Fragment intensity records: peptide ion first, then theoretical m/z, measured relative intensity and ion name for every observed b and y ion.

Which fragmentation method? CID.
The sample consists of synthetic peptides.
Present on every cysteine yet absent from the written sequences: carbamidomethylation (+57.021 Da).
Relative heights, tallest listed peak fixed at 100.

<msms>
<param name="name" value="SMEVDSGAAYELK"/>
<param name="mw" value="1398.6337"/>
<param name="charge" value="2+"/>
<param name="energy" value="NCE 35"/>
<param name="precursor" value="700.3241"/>
<Mz>219.08 260.20 347.69 348.12 389.24 419.72 447.19 477.23 526.77 552.30 562.22 591.29 623.34 649.25 656.81 694.38 751.40 777.31 838.43 848.35 953.46 1011.41 1052.53 1140.45 1181.57 1253.54</Mz>
<rel_int>11 10 1 35 19 7 23 2 1 36 16 26 31 16 9 9 39 14 44 19 100 18 49 12 36 10</rel_int>
<assignment>"b2" "y2" "y6^2" "b3" "y3" "y8^2" "b4" "y9^2" "y10^2" "y4" "b5" "y11^2" "y5" "b6" "y12^2" "y6" "y7" "b8" "y8" "b9" "y9" "b10" "y10" "b11" "y11" "b12"</assignment>
</msms>

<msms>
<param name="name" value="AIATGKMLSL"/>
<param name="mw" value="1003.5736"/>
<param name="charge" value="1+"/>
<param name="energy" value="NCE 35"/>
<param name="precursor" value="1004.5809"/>
<Mz>357.21 414.23 542.33 591.35 648.37 673.37 749.42 786.45 820.46 873.49 933.54</Mz>
<rel_int>3 2 10 5 10 50 28 100 28 63 12</rel_int>
<assignment>"b4" "b5" "b6" "y5" "y6" "b7" "y7" "b8" "y8" "b9" "y9"</assignment>
</msms>

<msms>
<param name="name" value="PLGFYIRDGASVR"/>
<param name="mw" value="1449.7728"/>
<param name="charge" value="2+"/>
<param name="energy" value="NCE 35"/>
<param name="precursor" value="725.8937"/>
<Mz>211.14 268.17 274.19 361.22 415.23 424.24 432.26 481.76 489.28 510.27 518.78 545.79 578.30 589.30 592.31 604.30 620.83 638.84 677.37 691.38 760.41 847.48 873.49 962.51 1019.53 1036.55 1090.57 1177.60 1240.64 1276.67</Mz>
<rel_int>2 4 2 3 4 2 3 2 94 1 3 3 6 4 3 15 15 4 6 6 1 9 3 100 13 1 5 6 1 17</rel_int>
<assignment>"b2" "b3" "y2" "y3" "b4" "b7^2" "y4" "b8^2" "y5" "b9^2" "y9^2" "b10^2" "b5" "b11^2" "y10^2" "y6" "y11^2" "b12^2" "y12^2" "b6" "y7" "b7" "y8" "b8" "b9" "y9" "b10" "b11" "y11" "b12"</assignment>
</msms>

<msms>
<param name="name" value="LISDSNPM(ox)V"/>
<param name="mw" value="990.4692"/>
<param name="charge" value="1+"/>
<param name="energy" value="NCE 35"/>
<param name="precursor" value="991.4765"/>
<Mz>362.17 429.23 476.22 563.25 630.31 678.28 727.36 765.31 874.40</Mz>
<rel_int>100 3 10 5 42 5 6 39 27</rel_int>
<assignment>"y3" "b4" "y4" "y5" "b6" "y6" "b7" "y7" "b8"</assignment>
</msms>

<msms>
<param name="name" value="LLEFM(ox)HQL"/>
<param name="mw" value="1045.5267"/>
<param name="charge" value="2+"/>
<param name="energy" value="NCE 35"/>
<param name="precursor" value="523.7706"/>
<Mz>227.18 260.16 356.22 397.22 410.69 458.22 467.23 503.29 544.25 650.32 691.32 787.38 820.37 915.44 933.45</Mz>
<rel_int>37 2 13 14 8 32 20 7 13 4 44 5 100 5 6</rel_int>
<assignment>"b2" "y2" "b3" "y3" "y6^2" "b7^2" "y7^2" "b4" "y4" "b5" "y5" "b6" "y6" "b7" "y7"</assignment>
</msms>

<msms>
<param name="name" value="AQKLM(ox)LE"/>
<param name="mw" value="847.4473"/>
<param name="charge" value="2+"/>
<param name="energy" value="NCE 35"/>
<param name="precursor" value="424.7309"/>
<Mz>148.06 200.10 261.14 294.66 328.20 351.20 389.21 408.18 441.28 521.26 588.32 649.36 701.40 777.42</Mz>
<rel_int>25 35 32 2 6 17 14 31 7 17 34 100 41 2</rel_int>
<assignment>"y1" "b2" "y2" "b5^2" "b3" "b6^2" "y6^2" "y3" "b4" "y4" "b5" "y5" "b6" "y6"</assignment>
</msms>

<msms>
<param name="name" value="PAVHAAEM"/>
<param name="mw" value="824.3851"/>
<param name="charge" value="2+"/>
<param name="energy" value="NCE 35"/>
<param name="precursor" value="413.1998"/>
<Mz>150.06 169.10 238.63 268.17 274.15 279.10 279.62 329.15 338.67 350.14 364.67 405.22 421.18 476.26 547.30 558.23 657.30 676.34 728.34</Mz>
<rel_int>22 4 5 2 12 7 2 2 100 4 2 29 2 11 29 3 6 48 3</rel_int>
<assignment>"y1" "b2" "b5^2" "b3" "b6^2" "y2" "y5^2" "y6^2" "b7^2" "y3" "y7^2" "b4" "y4" "b5" "b6" "y5" "y6" "b7" "y7"</assignment>
</msms>

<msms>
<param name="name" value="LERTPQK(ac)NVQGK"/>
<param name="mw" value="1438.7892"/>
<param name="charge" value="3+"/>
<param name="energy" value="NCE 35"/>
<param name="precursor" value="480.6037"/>
<Mz>147.11 200.12 204.13 216.13 243.13 250.65 273.16 299.17 332.19 358.21 363.20 399.24 422.24 431.26 448.25 470.76 500.28 505.27 521.29 545.30 554.81 597.34 599.34 618.84 647.35 663.86 715.41 725.39 895.50 940.52</Mz>
<rel_int>3 1 12 2 11 3 2 5 10 12 18 9 2 28 100 69 11 17 6 45 15 4 56 18 10 39 25 7 4 1</rel_int>
<assignment>"y1" "b3^2" "y2" "y4^2" "b2" "b4^2" "y5^2" "b5^2" "y3" "y6^2" "b6^2" "b3" "y7^2" "y4" "b7^2" "y8^2" "b4" "b8^2" "y9^2" "y5" "b9^2" "b5" "y10^2" "b10^2" "b11^2" "y11^2" "y6" "b6" "b7" "y8"</assignment>
</msms>

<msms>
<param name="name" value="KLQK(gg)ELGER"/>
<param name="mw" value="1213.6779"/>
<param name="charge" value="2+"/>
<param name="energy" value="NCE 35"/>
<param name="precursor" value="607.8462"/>
<Mz>175.12 242.19 304.16 306.70 361.18 370.24 371.22 423.23 427.76 456.27 474.27 487.26 520.79 543.80 741.43 845.45 854.51 911.53 973.51 1040.57 1086.59</Mz>
<rel_int>9 8 9 3 72 7 5 11 10 8 60 7 17 100 13 42 15 4 40 27 40</rel_int>
<assignment>"y1" "b2" "y2" "b4^2" "y3" "b3" "b5^2" "y6^2" "b6^2" "b7^2" "y4" "y7^2" "b8^2" "y8^2" "b5" "y6" "b6" "b7" "y7" "b8" "y8"</assignment>
</msms>

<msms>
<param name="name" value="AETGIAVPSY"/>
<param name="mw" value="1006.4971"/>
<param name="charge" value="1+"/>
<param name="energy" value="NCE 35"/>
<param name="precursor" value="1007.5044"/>
<Mz>366.17 465.23 472.24 536.27 543.28 642.35 739.40 807.42 826.43</Mz>
<rel_int>5 4 3 2 12 100 2 2 6</rel_int>
<assignment>"y3" "y4" "b5" "y5" "b6" "b7" "b8" "y8" "b9"</assignment>
</msms>